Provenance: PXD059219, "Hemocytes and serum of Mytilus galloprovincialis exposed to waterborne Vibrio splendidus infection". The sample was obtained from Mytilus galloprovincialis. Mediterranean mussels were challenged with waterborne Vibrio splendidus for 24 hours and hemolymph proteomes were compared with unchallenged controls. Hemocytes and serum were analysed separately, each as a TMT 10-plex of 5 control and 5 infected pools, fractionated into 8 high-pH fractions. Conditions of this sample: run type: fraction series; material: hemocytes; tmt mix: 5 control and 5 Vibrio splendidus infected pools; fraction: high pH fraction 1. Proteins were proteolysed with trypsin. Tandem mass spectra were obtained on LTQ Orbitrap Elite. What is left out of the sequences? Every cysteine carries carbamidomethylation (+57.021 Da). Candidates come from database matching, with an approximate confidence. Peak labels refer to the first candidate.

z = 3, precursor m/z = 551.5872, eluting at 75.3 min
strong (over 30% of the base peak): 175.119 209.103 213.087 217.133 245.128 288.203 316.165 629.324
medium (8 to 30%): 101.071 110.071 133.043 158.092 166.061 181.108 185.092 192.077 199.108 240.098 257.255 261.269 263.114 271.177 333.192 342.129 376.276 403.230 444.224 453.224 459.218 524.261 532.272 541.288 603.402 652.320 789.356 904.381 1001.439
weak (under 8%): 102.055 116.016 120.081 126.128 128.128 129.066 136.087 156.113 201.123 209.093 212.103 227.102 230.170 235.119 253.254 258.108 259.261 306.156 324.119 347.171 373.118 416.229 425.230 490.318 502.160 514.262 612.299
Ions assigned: 101.071 -> imm(Q); 102.055 -> imm(E); 110.071 -> imm(H); 120.081 -> imm(F); 133.043 -> imm(C(cam)); 158.092 -> y1-NH3; 175.119 -> y1; 181.108 -> a2; 185.092 -> internal-PD-CO; 199.108 -> internal-PE-CO; 209.093 -> internal-PE-H2O; 209.103 -> b2; 213.087 -> internal-PD; 217.133 -> internal-PF-CO; 227.102 -> internal-PE; 235.119 -> internal-HP; 245.128 -> internal-PF; 271.177 -> y2-NH3; 288.203 -> y2; 306.156 -> b3; 316.165 -> internal-PFA; 324.119 -> internal-PED-H2O; 342.129 -> internal-PED; 347.171 -> internal-FAQ; 373.118 -> internal-PDC; 403.230 -> y3; 425.230 -> a4; 444.224 -> internal-PFAQ; 453.224 -> b4; 502.160 -> internal-DCPE; 514.262 -> y4-H2O; 524.261 -> b5; 532.272 -> y4; 612.299 -> y5-NH3; 629.324 -> y5; 652.320 -> b6; 789.356 -> y6; 904.381 -> y7; 1001.439 -> y8
Peptide: AHPFAQPDCPEDLR (confidence 0.99)
Mods: only the fixed ones | Elemental formula: C71H105N21O23S | Theoretical neutral mass: 1651.7413 Da | Bond coverage: 12 of 13 | Stretches of unproven order: A1-H2